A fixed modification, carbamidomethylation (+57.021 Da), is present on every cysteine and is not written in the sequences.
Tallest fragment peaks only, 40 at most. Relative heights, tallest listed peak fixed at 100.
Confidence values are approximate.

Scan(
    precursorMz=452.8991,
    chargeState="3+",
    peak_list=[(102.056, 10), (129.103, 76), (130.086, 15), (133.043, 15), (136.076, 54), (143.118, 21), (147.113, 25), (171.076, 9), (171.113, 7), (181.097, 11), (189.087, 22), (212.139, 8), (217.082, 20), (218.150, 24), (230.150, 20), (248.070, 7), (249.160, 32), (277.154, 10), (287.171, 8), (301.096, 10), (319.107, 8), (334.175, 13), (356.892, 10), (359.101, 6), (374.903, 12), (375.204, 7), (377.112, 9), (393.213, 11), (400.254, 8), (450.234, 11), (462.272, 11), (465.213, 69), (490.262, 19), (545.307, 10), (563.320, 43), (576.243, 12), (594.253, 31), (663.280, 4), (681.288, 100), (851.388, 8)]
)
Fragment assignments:
  147.113 y1
  218.150 y2
  465.213 y4
  594.253 y5
  681.288 y6
  851.388 y8
  230.150 b2
  393.213 b3
  563.320 b5
  129.103 y1-H2O
  130.086 y1-NH3
  287.171 y3-H2O
  576.243 y5-H2O
  663.280 y6-H2O
  212.139 b2-H2O
  375.204 b3-H2O
  545.307 b5-H2O
  143.118 IG-CO internal
  171.113 IG internal
  189.087 SE-CO internal
  217.082 SE internal
  248.070 CS internal
  249.160 YI-CO internal
  277.154 YI internal
  301.096 CSA-H2O internal
  319.107 CSA internal
  334.175 YIG internal
  359.101 SEC-H2O internal
  377.112 SEC internal
  462.272 KYIG internal
  102.056 imm E
  133.043 imm C(cam)
  136.076 imm Y
Top hit: TKYIGLSECSAK (prob. 99%)
Molecular formula: C58H97N15O20S | Calculated mass: 1355.6755 Da | Mass error: -0.0 ppm | Precursor neutral mass: 1355.675 Da

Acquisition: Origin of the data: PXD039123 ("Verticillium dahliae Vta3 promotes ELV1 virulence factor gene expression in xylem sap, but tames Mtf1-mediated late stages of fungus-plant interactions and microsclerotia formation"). Organism of origin: Verticillium dahliae JR2. The study examines how the transcription factor Vta3 of the tomato wilt fungus Verticillium dahliae controls virulence genes and the regulator Mtf1. For proteomics, GFP-Trap pull-downs from the wild type, a free-GFP strain and a Vta3-GFP strain tested whether Mtf1 co-purifies with Vta3. Digestion of the proteins employed trypsin. Source instrument: Q Exactive HF. Processing: isotope clusters collapsed and converted to charge 1; other peaks left as measured.